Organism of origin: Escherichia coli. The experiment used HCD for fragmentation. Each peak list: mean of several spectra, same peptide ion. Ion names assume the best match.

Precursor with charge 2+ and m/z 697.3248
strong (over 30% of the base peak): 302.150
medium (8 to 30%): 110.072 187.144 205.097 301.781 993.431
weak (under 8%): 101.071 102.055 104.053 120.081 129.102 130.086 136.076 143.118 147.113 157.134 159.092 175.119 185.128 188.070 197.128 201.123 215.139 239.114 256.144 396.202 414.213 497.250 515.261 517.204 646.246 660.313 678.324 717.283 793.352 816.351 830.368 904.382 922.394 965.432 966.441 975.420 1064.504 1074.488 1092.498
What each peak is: 205.097 -> y1, 302.150 -> y2, 414.213 -> b3, 515.261 -> b4, 678.324 -> b5, 793.352 -> b6, 922.394 -> b7, 993.431 -> b8, 1092.498 -> b9, 396.202 -> b3-H2O, 497.250 -> b4-H2O, 660.313 -> b5-H2O, 904.382 -> b7-H2O, 975.420 -> b8-H2O, 1074.488 -> b9-H2O, 965.432 -> a8, 1064.504 -> a9, 197.128 -> int VP, 239.114 -> int HT, 517.204 -> int HTYD, 102.055 -> immonium E, 110.072 -> immonium H, 136.076 -> immonium Y, 159.092 -> immonium W, 966.441 -> a8 iso1
Putative peptide: YLHTYDEAVPW (0.99)
Modified residues: none | Chemical formula: C67H88N14O19 | Calculated mass: 1392.6350 Da | Intensity explained: 75% | Taxon: Escherichia coli | Order taken from the database: Y1-H3